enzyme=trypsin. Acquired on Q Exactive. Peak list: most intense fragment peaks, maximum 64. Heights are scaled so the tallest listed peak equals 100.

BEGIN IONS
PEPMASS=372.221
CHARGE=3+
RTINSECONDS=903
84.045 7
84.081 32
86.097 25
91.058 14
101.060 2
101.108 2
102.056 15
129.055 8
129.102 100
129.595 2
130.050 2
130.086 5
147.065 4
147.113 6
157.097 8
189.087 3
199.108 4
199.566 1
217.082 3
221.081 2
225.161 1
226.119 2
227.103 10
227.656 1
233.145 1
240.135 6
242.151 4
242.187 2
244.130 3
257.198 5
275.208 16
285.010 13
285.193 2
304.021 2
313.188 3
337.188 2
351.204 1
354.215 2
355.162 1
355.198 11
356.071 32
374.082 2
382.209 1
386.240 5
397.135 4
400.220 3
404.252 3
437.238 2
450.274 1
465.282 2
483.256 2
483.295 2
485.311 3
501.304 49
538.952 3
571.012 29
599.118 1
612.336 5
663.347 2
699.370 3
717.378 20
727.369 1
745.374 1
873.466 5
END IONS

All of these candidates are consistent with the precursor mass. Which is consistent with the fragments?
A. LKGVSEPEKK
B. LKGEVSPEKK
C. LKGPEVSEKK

A, i.e. LKGVSEPEKK.

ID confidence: 99%
Assigned peaks:
  129.102 y1-H2O
  501.304 y4
  84.081 imm K-NH3
  86.097 imm L/I
  717.378 y6
  275.208 y2
  102.056 imm E
  355.198 int. PEK
  84.045 imm E-H2O
  147.113 y1
  873.466 y8
  386.240 y3-H2O
  612.336 y5-H2O
  257.198 y2-H2O
  130.086 y1-NH3
  242.151 y4-H2O²⁺
  404.252 y3
  244.130 int. GVS
  699.370 y6-H2O
  485.311 b5
  226.119 int. GVS-H2O
  129.595 y2-NH3²⁺
  437.238 y8²⁺
  242.187 b2
  285.193 int. KGV
  483.295 y4-H2O
  101.108 imm K
  337.188 int. PEK-H2O
  225.161 b2-NH3